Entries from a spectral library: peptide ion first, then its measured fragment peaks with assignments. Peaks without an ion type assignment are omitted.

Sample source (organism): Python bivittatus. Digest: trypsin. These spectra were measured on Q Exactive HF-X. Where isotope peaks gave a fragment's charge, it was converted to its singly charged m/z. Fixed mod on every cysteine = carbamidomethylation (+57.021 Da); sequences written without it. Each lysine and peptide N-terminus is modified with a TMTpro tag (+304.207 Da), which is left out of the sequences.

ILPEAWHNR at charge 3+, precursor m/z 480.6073
110.07[25] [imm(H)]
112.09[2] [imm(R-NH3)]
158.09[2] [y1-NH3]
159.09[31] [imm(W)]
175.12[18] [y1]
199.11[13] [internal PE-CO]
213.61[11] [y3(2+)]
227.10[16] [internal PE]
252.11[5] [internal HN]
272.14[7] [y2-NH3]
289.16[15] [y2]
305.21[16] [cleaved tag]
324.15[6] [internal WH]
390.30[27] [a1]
395.18[3] [internal AWH]
409.19[10] [y3-NH3]
418.30[100] [b1]
426.22[36] [y3]
503.39[4] [a2]
531.38[89] [b2]
595.27[19] [y4-NH3]
612.30[33] [y4]
621.28[2] [internal PEAWH]
628.43[2] [b3]
666.31[4] [y5-NH3]
683.34[44] [y5]
729.48[3] [a4]
757.48[15] [b4]
794.37[9] [y6-H2O]
800.52[2] [a5]
812.38[23] [y6]
828.52[6] [b5]
892.41[4] [y7-NH3]
909.43[38] [y7]
1022.52[5] [y8]
Assignment confidence: 0.99

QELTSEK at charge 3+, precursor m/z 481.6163
161.09[5] [internal TS-CO]
171.08[9] [internal TS-H2O]
189.09[12] [internal TS]
197.13[4] [internal LT-H2O]
199.07[2] [internal SE-H2O]
215.14[4] [internal LT]
217.08[5] [internal SE]
226.16[2] [y1(2+)]
305.21[18] [cleaved tag]
405.28[5] [a1]
433.27[45] [b1]
451.32[57] [y1]
534.32[15] [a2]
545.29[3] [b2-NH3]
562.32[100] [b2]
562.35[13] [y2-H2O]
580.36[20] [y2]
647.41[7] [a3]
649.38[3] [y3-H2O]
667.40[24] [y3]
675.40[28] [b3]
758.44[7] [b4-H2O]
768.44[11] [y4]
776.45[11] [b4]
845.47[3] [b5-H2O]
Assignment confidence: 0.99